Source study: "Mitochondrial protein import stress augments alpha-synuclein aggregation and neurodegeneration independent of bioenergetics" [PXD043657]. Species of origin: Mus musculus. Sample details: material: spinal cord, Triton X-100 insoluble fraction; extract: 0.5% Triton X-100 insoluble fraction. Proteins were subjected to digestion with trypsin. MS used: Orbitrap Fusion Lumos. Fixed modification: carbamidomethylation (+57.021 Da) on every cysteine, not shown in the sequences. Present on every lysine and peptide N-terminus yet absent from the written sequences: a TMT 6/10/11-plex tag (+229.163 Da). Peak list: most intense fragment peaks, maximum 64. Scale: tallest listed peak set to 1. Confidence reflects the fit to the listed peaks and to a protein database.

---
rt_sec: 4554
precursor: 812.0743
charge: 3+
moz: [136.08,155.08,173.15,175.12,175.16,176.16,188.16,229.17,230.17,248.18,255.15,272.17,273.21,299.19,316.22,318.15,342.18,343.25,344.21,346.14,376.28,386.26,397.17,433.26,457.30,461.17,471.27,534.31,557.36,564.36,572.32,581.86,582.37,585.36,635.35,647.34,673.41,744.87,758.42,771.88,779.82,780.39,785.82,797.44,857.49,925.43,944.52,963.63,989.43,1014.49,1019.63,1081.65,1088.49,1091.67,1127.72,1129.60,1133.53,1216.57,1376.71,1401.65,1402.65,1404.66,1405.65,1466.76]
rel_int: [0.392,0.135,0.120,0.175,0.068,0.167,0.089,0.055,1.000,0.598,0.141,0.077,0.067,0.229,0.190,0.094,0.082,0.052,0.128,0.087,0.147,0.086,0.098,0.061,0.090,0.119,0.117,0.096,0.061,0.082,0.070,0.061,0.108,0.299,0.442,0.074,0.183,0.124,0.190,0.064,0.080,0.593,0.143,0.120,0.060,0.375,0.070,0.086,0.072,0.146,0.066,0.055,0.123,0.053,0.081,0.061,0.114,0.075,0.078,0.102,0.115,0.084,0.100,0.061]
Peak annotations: 175.12 (y1) | 471.27 (y4) | 572.32 (y5) | 758.42 (y7) | 857.49 (y8) | 944.52 (y9) | 1129.60 (y12) | 925.43 (y19(2+)) | 343.25 (b1) | 457.30 (b2) | 585.36 (b3) | 797.44 (b5) | 1014.49 (b7) | 1216.57 (b9-H2O) | 1401.65 (b12-H2O) | 557.36 (a3) | 136.08 (Imm-Y) | 230.17 (tag ion) | 1402.65 (b12-H2O iso1)
Best hit: LNQPDCGYGAGGASVSVTPAQR (0.99)
Molecular formula: C99[13C]4H165N30[15N]O35S | Calculated monoisotopic mass: 2433.1910 Da | Mass error: +4.1 ppm | Matched intensity: 38% | Cleavages seen: 12 of 21 | Stretches of unproven order: P4-D5, C6-G7, Y8-A10, G11-A13, S16-V17, P19-Q21